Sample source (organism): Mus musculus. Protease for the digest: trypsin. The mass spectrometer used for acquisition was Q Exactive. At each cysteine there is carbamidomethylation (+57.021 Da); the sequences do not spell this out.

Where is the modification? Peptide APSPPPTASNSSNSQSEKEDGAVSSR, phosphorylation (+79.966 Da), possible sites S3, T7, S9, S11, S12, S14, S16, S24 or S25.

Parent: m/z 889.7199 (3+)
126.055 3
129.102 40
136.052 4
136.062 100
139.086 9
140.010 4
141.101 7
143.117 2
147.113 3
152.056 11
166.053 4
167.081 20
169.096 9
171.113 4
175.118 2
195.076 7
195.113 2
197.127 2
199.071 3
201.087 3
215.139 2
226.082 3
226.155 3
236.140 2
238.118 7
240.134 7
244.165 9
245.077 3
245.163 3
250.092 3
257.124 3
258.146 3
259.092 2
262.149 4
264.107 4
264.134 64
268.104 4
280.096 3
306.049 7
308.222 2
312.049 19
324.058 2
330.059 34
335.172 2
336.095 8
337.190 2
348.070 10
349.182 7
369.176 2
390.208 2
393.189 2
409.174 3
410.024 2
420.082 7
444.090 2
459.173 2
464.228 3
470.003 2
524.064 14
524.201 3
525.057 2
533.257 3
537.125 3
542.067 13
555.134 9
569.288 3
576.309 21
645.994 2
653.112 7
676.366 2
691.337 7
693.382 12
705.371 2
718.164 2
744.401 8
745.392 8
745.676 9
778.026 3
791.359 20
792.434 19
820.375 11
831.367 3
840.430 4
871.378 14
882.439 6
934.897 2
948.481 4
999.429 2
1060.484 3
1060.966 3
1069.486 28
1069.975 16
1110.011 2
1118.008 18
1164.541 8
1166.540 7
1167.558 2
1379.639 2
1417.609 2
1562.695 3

Site assignment: S3 (APS[Phospho]PPPTASNSSNSQSEKEDGAVSSR). The ion evidence from b3 at 336.095, y21++ at 1069.486 and y22++ at 1118.008 matches a modified S3 and not a modification on T7. Placement on S3 fits b3 at 336.095, y21++ at 1069.486 and y22++ at 1118.008; placement on S9 does not. A modification at S3 accounts for b3 at 336.095, y21++ at 1069.486 and y22++ at 1118.008, whereas one at S11 does not.

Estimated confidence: confident, 99%
Fragment matches: 175.118: y1 +R | 262.149: y2 +S | 349.182: y3 +S | 576.309: y6 +GAV | 691.337: y7 +D | 820.375: y8 +E | 948.481: y9 +K | 1164.541: y11 +SE | 1379.639: y13 +SQ | 934.897: y18++ | 1069.486: y21++ +PTA | 1118.008: y22++ +P | 1166.540: y23++ +P | 778.026: y23+++ | 169.096: b2 +AP | 336.095: b3 +S[Phospho] | 1060.484: y10-NH3 | 1562.695: y15-H2O | 1060.966: y21-NH3++ | 238.118: b3-H3PO4 | 335.172: b4-H3PO4 | 141.101: a2 | 240.134: int. AVS-H2O | 258.146: int. AVS